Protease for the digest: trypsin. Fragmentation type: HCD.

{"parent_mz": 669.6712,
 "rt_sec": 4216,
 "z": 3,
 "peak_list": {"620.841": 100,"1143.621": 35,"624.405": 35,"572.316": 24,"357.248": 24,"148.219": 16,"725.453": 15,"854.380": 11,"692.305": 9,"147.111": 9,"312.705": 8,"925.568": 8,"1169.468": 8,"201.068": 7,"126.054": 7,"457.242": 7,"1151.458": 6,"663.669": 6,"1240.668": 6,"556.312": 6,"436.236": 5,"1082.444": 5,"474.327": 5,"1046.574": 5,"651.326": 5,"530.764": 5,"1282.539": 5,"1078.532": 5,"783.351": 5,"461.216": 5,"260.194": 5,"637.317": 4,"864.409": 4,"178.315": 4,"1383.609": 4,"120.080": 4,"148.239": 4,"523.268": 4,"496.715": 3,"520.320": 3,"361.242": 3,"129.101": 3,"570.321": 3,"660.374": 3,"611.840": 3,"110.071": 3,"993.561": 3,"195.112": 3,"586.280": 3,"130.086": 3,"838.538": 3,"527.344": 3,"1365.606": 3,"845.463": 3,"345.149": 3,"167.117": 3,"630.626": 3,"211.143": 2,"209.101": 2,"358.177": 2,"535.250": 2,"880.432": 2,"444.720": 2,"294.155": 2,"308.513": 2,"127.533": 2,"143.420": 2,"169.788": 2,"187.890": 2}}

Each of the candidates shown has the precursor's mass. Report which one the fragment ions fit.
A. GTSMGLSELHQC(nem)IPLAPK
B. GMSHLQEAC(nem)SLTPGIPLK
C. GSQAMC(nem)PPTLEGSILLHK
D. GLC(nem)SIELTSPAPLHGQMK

Selected: B, GMSHLQEAC(nem)SLTPGIPLK. b and y ion matches: 1 for A, 15 for B, 1 for C and 1 for D.

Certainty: confident
Peak annotations: H immonium at 110.07; y1-H2O at 129.10; y1-NH3 at 130.09; y1 at 147.11; y2 at 260.19; y6++ at 312.71; y3 at 357.25; y6 at 624.41; parent-H2O+++ at 663.67; b12++ at 692.31; y7 at 725.45; b7 at 783.35; y8 at 838.54; b8 at 854.38; y9 at 925.57; b9 at 1082.44; b10-H2O at 1151.46; b10 at 1169.47; b11 at 1282.54; b12-H2O at 1365.61; b12 at 1383.61